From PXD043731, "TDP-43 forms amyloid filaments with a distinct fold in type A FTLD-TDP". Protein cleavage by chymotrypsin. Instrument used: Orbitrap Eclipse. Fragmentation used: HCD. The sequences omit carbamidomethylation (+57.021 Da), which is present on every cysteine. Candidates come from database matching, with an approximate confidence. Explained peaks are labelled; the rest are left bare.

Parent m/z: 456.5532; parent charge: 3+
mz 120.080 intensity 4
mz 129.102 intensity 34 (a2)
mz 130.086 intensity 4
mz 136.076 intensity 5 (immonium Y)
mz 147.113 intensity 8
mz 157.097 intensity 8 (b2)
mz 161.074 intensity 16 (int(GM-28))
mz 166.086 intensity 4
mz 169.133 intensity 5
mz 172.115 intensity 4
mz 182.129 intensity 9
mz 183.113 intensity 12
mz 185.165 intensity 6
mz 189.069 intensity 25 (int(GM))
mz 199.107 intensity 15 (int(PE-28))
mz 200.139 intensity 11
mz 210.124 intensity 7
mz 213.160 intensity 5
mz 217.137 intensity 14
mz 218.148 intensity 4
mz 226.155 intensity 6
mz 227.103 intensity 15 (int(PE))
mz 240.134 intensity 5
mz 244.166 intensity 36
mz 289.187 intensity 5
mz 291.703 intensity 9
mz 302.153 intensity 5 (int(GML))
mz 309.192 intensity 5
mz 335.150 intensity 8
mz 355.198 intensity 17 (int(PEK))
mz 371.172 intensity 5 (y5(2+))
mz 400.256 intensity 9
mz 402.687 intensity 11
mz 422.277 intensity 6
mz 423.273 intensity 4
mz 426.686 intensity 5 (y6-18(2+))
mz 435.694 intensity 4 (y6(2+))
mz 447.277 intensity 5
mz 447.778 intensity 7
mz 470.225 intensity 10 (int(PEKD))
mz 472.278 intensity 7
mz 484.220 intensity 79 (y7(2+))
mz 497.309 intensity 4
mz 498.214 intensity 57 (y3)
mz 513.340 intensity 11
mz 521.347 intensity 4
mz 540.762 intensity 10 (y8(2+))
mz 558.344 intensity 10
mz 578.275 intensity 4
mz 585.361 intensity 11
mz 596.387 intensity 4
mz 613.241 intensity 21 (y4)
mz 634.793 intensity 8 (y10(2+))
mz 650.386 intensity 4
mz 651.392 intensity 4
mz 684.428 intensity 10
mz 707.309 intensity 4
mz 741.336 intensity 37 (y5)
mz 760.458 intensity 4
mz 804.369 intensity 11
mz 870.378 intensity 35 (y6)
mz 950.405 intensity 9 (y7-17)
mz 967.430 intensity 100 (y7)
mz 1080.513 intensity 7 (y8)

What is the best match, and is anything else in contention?
- VGMLPEKDCRY 99%

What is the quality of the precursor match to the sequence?
Error +0.3 ppm vs. calculated m/z 456.5531.

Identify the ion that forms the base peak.
It is y7 at m/z 967.430: the last 7 residues (PEKDCRY), charge 1+.